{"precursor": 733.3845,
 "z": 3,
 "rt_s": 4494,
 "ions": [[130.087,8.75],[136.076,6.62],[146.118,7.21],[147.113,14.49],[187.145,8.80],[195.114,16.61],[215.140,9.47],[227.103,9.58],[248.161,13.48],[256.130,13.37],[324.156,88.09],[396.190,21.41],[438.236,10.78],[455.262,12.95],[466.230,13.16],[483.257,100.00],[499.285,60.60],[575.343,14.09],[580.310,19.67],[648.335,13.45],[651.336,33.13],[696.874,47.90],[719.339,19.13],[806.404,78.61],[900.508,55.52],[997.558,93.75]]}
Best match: [+57.0215]-TPLNPPEPPSNPPEVLDVTK (likely)
What each peak is: b4 (483.257), y9 (997.558), int(PPE) (324.156), b7 (806.404), y9²⁺ (499.285), y8 (900.508), y13²⁺ (696.874), int(PPEVLD) (651.336), int(PPSN) (396.190), b5 (580.310), int(PP) (195.114), y1 (147.113), y5 (575.343), y2 (248.161), int(PLNPPE) (648.335), b2 (256.130), b4-NH3 (466.230), a4 (455.262), int(PE) (227.103), y1-NH3 (130.087)

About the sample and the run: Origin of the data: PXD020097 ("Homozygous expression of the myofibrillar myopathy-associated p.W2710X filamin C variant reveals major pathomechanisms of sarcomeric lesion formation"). The sample was obtained from Mus musculus. Laser microdissection of type I and II soleus fiber sarcoplasm; formic acid lysis, reduction/alkylation, tryptic digestion; ~200 ng peptides on UltiMate 3000 nano LC coupled to Q Exactive, label-free DDA; Mascot search, spectral counting. The sample: material: soleus muscle fiber sarcoplasm, laser-microdissected; extract: tryptic digest. Protein digestion was performed with trypsin. Analysis was carried out on Q Exactive.